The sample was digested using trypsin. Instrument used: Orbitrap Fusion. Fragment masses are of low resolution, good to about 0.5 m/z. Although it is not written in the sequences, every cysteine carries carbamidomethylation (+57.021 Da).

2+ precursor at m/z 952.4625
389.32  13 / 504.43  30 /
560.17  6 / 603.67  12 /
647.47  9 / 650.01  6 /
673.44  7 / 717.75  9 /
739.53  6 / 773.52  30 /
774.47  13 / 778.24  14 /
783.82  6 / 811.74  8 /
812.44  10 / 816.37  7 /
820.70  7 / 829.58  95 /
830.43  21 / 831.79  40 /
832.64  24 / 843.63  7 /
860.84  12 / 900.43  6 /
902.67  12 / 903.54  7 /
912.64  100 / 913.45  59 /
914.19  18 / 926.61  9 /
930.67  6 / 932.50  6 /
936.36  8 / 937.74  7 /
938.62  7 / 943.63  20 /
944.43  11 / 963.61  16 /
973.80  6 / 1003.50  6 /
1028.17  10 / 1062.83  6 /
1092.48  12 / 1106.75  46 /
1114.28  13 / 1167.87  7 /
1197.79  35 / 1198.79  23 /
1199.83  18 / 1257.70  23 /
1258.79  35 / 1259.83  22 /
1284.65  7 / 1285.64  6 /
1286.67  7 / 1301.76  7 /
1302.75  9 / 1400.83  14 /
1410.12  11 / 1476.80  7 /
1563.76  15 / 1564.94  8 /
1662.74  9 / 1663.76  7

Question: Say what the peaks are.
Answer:
ion	m/z
y3	389.32
y4	504.43
y7	773.52
y8	902.67
y13	1476.80
y14	1563.76
y15	1662.74
y15++	831.79
b13	1301.76
b14	1400.83
y12-H2O++	650.01
b13-NH3	1284.65
p-H2O++	943.63
y7 iso1	774.47
b13-NH3 iso1	1285.64
y14 iso1	1564.94
y15 iso1	1663.76

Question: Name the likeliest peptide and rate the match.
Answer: ALGVSCDNNAEGLVDTIR (0.99)

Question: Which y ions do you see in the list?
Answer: y3, y4, y7, y8, y13, y14 and y15.